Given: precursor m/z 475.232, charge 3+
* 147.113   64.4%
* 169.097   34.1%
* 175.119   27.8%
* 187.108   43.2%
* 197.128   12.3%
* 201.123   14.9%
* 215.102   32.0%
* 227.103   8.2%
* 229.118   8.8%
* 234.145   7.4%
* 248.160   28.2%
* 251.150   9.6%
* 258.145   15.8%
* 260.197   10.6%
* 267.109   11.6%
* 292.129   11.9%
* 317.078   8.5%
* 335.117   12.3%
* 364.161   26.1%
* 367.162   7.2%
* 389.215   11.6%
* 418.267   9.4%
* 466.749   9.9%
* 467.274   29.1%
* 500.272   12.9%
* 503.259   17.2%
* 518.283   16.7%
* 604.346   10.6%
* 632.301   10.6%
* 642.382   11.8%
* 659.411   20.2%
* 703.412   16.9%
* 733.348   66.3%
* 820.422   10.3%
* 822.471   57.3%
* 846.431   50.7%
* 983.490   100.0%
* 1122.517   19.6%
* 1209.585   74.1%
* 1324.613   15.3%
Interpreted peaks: 147.113 y1, 389.215 y4, 503.259 y5, 632.301 y6, 733.348 y7, 846.431 y8, 983.490 y9, 1209.585 y11, 1324.613 y12, 215.102 b2, 258.145 y2-NH3, 187.108 a2, 227.103 int. PE, 251.150 int. HL, 267.109 int. EH, 364.161 int. PEH
Putative peptide: VDPEHLTENGGQK (prob. 0.99)
Modified residues: none
Molecular formula: C59H94N18O23
Monoisotopic mass: 1422.6739 Da
Share of listed intensity explained: 58%
Measured neutral mass: 1422.674 Da
Stretches of unproven order: P3-E4, G10-Q12

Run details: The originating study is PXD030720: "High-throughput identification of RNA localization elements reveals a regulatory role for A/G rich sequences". The sample derives from Mus musculus. Experimental condition: material: RNA pull-down eluate from differentiated neuronal cell lysate; extract: desthiobiotinylated RNA affinity purification. Protein digestion was performed with trypsin. What were the spectra measured on? Q Exactive HF. The peak lists were processed by MaxQuant, which moves fragments of known charge to their 1+ m/z.